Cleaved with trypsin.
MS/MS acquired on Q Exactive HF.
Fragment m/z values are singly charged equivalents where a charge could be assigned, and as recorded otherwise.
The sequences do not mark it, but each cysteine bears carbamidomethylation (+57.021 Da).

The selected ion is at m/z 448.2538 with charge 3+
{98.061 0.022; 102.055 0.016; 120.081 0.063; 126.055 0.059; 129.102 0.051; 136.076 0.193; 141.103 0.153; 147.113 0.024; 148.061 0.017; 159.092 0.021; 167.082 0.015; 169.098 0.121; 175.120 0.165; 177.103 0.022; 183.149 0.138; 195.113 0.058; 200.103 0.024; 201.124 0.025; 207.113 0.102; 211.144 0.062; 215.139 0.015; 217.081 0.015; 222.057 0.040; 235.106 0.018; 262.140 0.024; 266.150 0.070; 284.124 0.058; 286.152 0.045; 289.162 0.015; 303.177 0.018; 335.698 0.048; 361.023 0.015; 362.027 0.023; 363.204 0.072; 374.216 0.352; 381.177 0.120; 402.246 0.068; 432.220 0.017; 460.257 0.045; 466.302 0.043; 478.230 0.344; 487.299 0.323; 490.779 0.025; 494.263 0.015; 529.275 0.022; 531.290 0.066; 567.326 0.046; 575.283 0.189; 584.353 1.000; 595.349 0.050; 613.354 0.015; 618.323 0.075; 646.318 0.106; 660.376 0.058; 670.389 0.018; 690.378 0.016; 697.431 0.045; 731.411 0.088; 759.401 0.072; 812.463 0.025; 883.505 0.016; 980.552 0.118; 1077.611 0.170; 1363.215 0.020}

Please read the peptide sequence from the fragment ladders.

A neutral mass of 1341.740 Da follows from the precursor at m/z 448.2538 with charge 3+.

Take water plus a proton (19.018) as the start and read the y series from the C-terminus:
y1 175.120: +156.102 = R
y2 303.177: +128.057 = Q
y3 374.216: +71.039 = A
y4 487.299: +113.083 = L/I
y5 584.353: +97.054 = P
y6 697.431: +113.078 = L/I
y7 812.463: +115.032 = D
y8 883.505: +71.042 = A
y9 980.552: +97.047 = P
y10 1077.611: +97.059 = P
End of the y ladder to MH+: 265.14 = tentatively H + K, or H + Q, order unknown

The b-ion series, read from the N-terminus, with a start of 1.007 (one proton):
b2 169.098: +168.091 = tentatively A + P, order unknown
b3 266.150: +97.052 = P
b4 363.204: +97.054 = P
b5 460.257: +97.053 = P
b6 531.290: +71.033 = A
b7 646.318: +115.028 = D
b8 759.401: +113.083 = L/I

So far the sequence reads [168.091 Da]PPPADLPLAQR, with masses in place of the unread parts. Leu and Ile weigh the same, so both are written L.

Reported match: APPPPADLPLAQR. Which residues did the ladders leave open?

AP weighs 168.090, for the gap of 168.091.
Total: 1341.740 Da calculated, 1341.740 Da from the precursor.

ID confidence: high
Peaks accounted for: 141.103 is a2; 169.098 is b2; 175.120 is y1; 183.149 is int(LP-CO); 195.113 is int(PP); 200.103 is int(AQ); 211.144 is int(LP); 266.150 is b3; 284.124 is int(PAD); 286.152 is y2-NH3; 303.177 is y2; 363.204 is b4; 374.216 is y3; 381.177 is int(PPAD); 460.257 is b5; 478.230 is int(PPPAD); 487.299 is y4; 490.779 is y9++; 494.263 is int(PPADL); 531.290 is b6; 567.326 is y5-NH3; 575.283 is int(PPPPAD); 584.353 is y5; 618.323 is a7; 646.318 is b7; 697.431 is y6; 731.411 is a8; 759.401 is b8; 812.463 is y7; 883.505 is y8; 980.552 is y9; 1077.611 is y10